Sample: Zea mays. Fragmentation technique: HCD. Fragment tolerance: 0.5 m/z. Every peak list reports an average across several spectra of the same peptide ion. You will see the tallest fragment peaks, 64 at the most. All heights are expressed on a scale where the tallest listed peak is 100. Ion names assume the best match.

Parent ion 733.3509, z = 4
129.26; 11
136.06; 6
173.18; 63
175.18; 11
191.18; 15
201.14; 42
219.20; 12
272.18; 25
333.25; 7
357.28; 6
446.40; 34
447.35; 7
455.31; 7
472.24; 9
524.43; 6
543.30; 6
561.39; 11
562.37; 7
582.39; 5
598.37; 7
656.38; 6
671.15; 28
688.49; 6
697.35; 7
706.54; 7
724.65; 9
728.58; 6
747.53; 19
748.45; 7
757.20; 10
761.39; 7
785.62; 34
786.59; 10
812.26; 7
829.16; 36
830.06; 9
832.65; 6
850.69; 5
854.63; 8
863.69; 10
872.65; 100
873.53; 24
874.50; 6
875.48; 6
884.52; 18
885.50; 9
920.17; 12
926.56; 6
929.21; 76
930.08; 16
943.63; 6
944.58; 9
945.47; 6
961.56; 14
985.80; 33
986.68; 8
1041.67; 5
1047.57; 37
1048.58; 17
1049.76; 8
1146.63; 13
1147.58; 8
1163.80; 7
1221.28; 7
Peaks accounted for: y1 +R 175.18; y3 +GT 333.25; y4 +L 446.40; y5 +D 561.39; y6 +W 747.53; y7 +H 884.52; y8 +Y 1047.57; y9 +V 1146.63; y11++ +GH 671.15; y14++ +GGD 785.62; y15++ +S 829.16; y16++ +S 872.65; y17++ +L 929.21; y18++ +L 985.80; y22++ 1163.80; y23++ +D 1221.28; b2 +SL 201.14; b3 +A 272.18; b10 961.56; y5-H2O 543.30; y16-H2O++ 863.69; b10-NH3 944.58; a2 173.18; y21+++ or y13++ 757.20; Imm-Y 136.06; y4 isotope 447.35; y6 isotope 748.45; y7 isotope 885.50; b10-NH3 isotope 945.47; y8 isotope 1048.58; y9 isotope 1147.58
Candidates, best first:
- SLAFADGGNQLLSSGGDGHVYHWDLGTR (near certain, 99%)
Modified residues: none | Chemical formula: C128H188N38O42 | Monoisotopic mass: 2929.3743 Da | Matched intensity: 72% | Bond coverage: 18 of 27